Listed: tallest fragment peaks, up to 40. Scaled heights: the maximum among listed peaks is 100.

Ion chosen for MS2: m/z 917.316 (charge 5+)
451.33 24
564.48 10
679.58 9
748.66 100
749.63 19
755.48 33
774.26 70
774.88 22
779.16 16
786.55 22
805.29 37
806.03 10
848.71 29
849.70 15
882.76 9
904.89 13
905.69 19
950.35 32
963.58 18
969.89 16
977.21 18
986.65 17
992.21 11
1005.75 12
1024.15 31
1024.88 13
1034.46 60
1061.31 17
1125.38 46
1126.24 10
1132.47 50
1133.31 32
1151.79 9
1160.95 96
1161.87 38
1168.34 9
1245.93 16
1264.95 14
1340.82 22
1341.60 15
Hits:
1) [+304.2071]-AEAPLPS[+79.9663]PK[+304.2071]LEGELQAPDLELSLPAIHVEGLDIK[+304.2071]	medium, 75%
Explained peaks: 451.33 (y1) | 564.48 (y2) | 679.58 (y3) | 748.66 (y11++) | 755.48 (y18+++) | 779.16 (y19+++) | 786.55 (b5) | 805.29 (y12++) | 848.71 (y13++) | 969.89 (y15++) | 1061.31 (b14++) | 1125.38 (b15++) | 1132.47 (y18++) | 1160.95 (b16++)

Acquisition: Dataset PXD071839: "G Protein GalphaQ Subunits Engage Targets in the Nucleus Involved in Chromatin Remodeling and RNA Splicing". The sample originates from Homo sapiens. Conditions of this sample: strain: HEK293A; material: cells; extract: streptavidin pulldown of biotinylated proteins; multiplexed conditions: Galphaq(Q209L)-TurboID, Galphaq(wild type)-TurboID, TurboID-CaaX control. Enzyme: trypsin. Spectra were acquired by CID fragmentation; the instrument was Orbitrap Fusion. Fragment m/z values are accurate only to about 0.5.